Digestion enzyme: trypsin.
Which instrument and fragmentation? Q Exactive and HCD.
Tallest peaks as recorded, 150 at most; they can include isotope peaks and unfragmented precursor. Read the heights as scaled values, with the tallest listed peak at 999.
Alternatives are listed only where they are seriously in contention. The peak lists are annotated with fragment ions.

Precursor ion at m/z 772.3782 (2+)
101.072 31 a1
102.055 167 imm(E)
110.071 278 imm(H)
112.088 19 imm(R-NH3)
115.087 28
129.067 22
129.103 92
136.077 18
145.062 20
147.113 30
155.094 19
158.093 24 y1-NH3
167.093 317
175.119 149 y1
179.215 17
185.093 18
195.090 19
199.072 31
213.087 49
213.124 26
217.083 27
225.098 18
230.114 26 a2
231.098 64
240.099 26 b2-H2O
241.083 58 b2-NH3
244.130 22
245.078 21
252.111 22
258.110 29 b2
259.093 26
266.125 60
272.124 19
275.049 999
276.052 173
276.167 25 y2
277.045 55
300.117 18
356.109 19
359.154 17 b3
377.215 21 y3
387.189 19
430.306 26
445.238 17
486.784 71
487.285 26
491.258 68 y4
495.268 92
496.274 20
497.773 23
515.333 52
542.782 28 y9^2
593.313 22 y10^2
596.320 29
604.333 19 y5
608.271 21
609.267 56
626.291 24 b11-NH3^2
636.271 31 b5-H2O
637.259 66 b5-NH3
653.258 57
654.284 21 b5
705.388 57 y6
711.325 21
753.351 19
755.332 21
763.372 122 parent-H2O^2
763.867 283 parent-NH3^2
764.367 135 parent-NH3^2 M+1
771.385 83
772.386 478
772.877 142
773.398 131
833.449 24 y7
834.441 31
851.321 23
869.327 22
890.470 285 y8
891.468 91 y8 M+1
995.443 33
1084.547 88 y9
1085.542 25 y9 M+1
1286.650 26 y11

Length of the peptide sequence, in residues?
The peptide has 13 residues.

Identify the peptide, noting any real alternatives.
  QETTH(cam)GQTINTTR (high, 90%)

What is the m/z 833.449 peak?
m/z 833.449 represents y7, namely the last 7 residues (QTINTTR), charge 1+.

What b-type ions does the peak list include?
b2, b3 and b5.

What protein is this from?
Filaggrin-2 (FLG2, Q5D862), residues 1236 to 1248.

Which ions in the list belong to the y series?
y1, y2, y3, y4, y5, y6, y7, y8, y9, y10 and y11.